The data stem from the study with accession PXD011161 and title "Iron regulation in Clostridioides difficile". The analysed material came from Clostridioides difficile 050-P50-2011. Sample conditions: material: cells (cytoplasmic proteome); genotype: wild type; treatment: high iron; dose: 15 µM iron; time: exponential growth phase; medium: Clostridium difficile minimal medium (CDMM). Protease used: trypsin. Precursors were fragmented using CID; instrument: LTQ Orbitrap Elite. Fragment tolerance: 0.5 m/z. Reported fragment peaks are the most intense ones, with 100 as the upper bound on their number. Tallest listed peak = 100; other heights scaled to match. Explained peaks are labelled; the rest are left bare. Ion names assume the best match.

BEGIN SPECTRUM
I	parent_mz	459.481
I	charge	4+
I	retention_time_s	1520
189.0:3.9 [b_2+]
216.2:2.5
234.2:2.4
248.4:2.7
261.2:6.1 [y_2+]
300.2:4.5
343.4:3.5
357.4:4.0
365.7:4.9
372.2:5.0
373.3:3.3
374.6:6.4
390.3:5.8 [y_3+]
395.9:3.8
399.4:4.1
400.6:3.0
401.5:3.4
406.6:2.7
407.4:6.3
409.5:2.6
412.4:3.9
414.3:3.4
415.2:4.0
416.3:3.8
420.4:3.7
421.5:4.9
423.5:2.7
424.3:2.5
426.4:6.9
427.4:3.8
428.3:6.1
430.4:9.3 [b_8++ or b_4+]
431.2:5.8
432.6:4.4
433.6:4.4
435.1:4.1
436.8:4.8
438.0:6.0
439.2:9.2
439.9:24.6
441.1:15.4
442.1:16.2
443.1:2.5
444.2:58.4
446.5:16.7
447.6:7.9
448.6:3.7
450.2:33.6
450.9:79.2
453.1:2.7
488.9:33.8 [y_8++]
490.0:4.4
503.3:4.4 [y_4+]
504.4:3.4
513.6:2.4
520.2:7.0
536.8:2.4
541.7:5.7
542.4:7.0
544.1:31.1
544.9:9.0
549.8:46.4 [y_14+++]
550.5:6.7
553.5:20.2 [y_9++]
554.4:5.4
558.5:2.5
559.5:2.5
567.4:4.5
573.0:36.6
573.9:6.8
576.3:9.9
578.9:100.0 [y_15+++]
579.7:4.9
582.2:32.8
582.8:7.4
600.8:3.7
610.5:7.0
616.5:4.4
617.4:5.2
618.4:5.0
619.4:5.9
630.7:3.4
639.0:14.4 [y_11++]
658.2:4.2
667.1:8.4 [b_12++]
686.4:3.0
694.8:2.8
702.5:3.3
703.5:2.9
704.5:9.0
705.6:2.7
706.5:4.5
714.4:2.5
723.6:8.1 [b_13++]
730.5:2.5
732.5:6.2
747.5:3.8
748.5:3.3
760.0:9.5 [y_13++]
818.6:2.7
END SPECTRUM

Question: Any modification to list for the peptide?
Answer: No reportable modification.

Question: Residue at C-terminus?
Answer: K, lysine.

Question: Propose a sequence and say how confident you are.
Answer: TSKLEGNETKEDLENK
Confidence in the match: 0.99

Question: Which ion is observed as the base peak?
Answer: The ion y_15+++ gives the peak at m/z 578.9; it corresponds to the last 15 residues (SKLEGNETKEDLENK), charge 3+.

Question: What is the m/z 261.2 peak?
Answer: m/z 261.2 is due to y_2+, that is, the last 2 residues (NK), charge 1+.